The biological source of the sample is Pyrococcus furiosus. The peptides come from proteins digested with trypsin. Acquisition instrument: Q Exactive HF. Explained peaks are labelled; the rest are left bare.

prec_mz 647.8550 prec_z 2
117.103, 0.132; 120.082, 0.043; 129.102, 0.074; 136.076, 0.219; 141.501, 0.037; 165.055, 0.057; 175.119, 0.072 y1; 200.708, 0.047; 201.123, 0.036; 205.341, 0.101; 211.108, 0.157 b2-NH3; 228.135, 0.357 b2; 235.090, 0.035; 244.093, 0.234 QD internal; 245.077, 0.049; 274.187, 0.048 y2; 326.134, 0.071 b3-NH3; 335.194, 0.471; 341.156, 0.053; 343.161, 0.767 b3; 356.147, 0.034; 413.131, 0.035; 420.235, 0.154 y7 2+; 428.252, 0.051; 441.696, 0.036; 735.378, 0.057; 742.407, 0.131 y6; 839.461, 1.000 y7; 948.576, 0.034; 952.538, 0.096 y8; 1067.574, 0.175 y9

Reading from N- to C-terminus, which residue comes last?
Arginine, symbol R.

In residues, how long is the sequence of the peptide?
Its length is 11 residues.

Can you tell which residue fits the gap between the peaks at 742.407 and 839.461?
The distance between the peaks is 97.054, which fits the residue mass of proline (P), 97.053.

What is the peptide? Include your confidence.
VQDIPPLEEVR, probability 0.99